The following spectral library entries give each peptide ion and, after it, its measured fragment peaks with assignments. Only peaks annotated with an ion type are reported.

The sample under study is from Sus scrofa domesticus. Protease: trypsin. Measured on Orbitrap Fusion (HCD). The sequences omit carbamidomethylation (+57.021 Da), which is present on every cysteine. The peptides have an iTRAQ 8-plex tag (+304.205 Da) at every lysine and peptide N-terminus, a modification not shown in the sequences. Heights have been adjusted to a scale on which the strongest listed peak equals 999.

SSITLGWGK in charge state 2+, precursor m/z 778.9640
159.0912 | 367 immonium W; 392.2400 | 815 b1; 451.3192 | 765 y1; 461.2613 | 644 b2-H2O; 479.2712 | 967 b2; 508.3351 | 999 y2; 564.3627 | 503 a3; 574.3457 | 417 b3-H2O; 592.3563 | 865 b3; 675.3947 | 647 b4-H2O;
693.4040 | 932 b4; 751.4367 | 917 y4; 769.9597 | 129 parent-H2O++; 770.4622 | 133 parent-H2O++ 13C; 788.4798 | 321 b5-H2O; 806.4896 | 521 b5; 863.5081 | 888 b6; 965.5676 | 545 y6; 1021.5925 | 287 a7; 1049.5938 | 192 b7;
1106.6050 | 217 b8; 1165.6761 | 179 y8
P(correct): 99%

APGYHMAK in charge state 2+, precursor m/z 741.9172
110.0716 | 192 immonium H; 155.0813 | 37 internal PG; 269.1070 | 65 internal HM; 340.1431 | 37 internal HMA; 348.2502 | 109 a1; 376.2445 | 999 b1; 395.7283 | 50 y4++; 415.7245 | 66 b5++; 451.3140 | 211 y1; 522.3508 | 239 y2;
530.3196 | 40 b3; 554.2987 | 62 y7++; 653.3898 | 183 y3; 657.2795 | 107 internal PGYHMA; 665.3873 | 41 a4; 693.3808 | 99 b4; 790.4538 | 108 y4; 802.4460 | 38 a5; 830.4377 | 58 b5; 953.5142 | 37 y5;
961.4825 | 47 b6; 1010.5280 | 42 y6; 1032.5208 | 35 b7; 1107.5863 | 290 y7
P(correct): 99%

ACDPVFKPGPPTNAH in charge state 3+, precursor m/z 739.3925
155.0818 | 120 internal PG; 156.0770 | 884 y1; 227.1143 | 177 y2; 341.1561 | 71 y3; 376.2450 | 521 b1; 410.2039 | 106 internal PPTN; 481.2429 | 128 internal PPTNA; 536.2750 | 199 b2; 539.2579 | 128 y5; 564.2766 | 82 internal PGPPTN;
618.2938 | 105 y6-H2O; 619.2859 | 83 y6-NH3; 636.3116 | 421 y6; 651.3034 | 999 b3; 693.3334 | 100 y7; 713.8981 | 230 b7++; 748.3548 | 65 b4; 773.3702 | 75 y8-NH3; 776.4927 | 135 internal PVFK; 790.3854 | 440 y8;
790.9395 | 62 b9++; 819.4270 | 74 a5; 847.4241 | 161 b5; 994.4954 | 123 b6
P(correct): 99%

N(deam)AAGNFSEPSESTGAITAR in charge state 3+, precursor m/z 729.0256
157.0975 | 199 internal PS-CO; 167.0819 | 141 internal PS-H2O; 172.0721 | 52 internal GN; 175.1194 | 214 y1; 185.0926 | 183 internal PS; 189.0873 | 51 internal ST; 199.0717 | 130 internal SE-H2O; 217.0820 | 88 internal SE; 243.1100 | 52 internal AGN; 246.1589 | 61 y2;
330.1779 | 59 y3-NH3; 347.2043 | 150 y3; 401.1676 | 56 internal SEPS; 420.2354 | 744 b1; 460.2889 | 108 y4; 491.2726 | 464 b2; 531.3274 | 75 y5; 545.2818 | 113 y11++; 562.3098 | 333 b3; 588.3477 | 365 y6;
619.3325 | 237 b4; 689.3961 | 250 y7; 705.3817 | 58 a5; 733.3745 | 779 b5; 776.4283 | 534 y8; 852.4481 | 95 a6; 880.4426 | 168 b6; 887.4587 | 56 y9-H2O; 905.4710 | 273 y9; 949.4656 | 180 b7-H2O;
967.4764 | 106 b7; 974.4910 | 73 y10-H2O; 992.5023 | 471 y10; 1068.5217 | 80 a8; 1071.5470 | 97 y11-H2O; 1078.5088 | 79 b8-H2O; 1089.5551 | 999 y11; 1096.5190 | 234 b8; 1218.5957 | 66 y12
P(correct): 99%

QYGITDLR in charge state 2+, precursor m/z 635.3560
136.0760 | 25 immonium Y; 158.0926 | 44 y1-NH3; 175.1192 | 235 y1; 271.1767 | 89 y2-NH3; 288.2033 | 999 y2; 403.2310 | 19 y3; 405.2709 | 40 a1; 433.2665 | 242 b1; 487.2520 | 18 y4-NH3; 504.2802 | 23 y4;
568.3365 | 34 a2; 596.3306 | 46 b2; 653.3516 | 89 b3; 674.3847 | 83 y6; 738.4414 | 25 a4; 766.4353 | 36 b4; 820.4261 | 19 y7-NH3; 837.4482 | 107 y7; 965.5035 | 195 b6-NH3; 982.5106 | 114 b6
P(correct): 99%

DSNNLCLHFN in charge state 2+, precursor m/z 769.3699
110.0715 | 999 immonium H; 133.0433 | 104 immonium C(cam); 133.0615 | 46 y1; 280.1299 | 85 y2; 417.1828 | 136 y3; 420.2346 | 327 b1; 507.2714 | 52 b2; 621.3122 | 125 b3; 735.3514 | 393 b4; 820.4465 | 91 a5;
848.4350 | 273 b5; 980.4713 | 113 a6; 1008.4678 | 374 b6; 1121.5571 | 231 b7
P(correct): 99%